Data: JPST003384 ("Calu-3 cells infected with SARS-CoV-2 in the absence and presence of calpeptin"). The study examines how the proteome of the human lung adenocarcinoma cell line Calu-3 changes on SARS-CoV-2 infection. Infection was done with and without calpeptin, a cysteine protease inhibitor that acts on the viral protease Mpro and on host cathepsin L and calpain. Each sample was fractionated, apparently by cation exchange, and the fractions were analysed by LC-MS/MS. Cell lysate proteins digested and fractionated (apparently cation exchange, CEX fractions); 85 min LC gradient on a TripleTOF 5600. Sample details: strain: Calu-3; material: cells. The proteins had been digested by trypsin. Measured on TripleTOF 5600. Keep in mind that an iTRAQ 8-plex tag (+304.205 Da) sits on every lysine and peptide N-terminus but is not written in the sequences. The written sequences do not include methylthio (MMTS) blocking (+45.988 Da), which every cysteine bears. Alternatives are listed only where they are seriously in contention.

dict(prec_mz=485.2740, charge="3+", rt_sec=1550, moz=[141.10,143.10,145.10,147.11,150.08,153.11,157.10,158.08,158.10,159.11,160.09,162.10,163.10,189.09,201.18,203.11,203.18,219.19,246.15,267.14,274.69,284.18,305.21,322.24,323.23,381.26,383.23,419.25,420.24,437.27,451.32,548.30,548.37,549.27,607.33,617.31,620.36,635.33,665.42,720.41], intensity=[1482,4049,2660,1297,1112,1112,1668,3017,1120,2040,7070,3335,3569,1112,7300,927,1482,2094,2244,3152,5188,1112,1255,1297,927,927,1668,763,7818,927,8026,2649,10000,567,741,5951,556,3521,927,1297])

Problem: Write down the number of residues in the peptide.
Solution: Peptide length = 8 residues.

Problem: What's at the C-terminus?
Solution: K, that is, lysine.

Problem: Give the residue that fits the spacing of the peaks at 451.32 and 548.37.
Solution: The two peaks differ by 97.05; this matches proline (P), residue mass 97.05.

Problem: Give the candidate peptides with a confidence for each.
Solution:
1) DQSVGDPK - 99%

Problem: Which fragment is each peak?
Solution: y1 = 451.32, y2 = 548.37, y2(2+) = 274.69, y4 = 720.41, b1 = 420.24, b2 = 548.30, b3 = 635.33, b3-18 = 617.31, a3 = 607.33, int VG = 157.10, intact tag = 305.21

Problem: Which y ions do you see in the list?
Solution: y1, y2 and y4.

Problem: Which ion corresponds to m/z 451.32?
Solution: m/z 451.32 is y1: the last residue (K), charge 1+.

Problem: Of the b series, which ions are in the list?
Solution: b1, b2 and b3.

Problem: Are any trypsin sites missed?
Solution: Count: 0.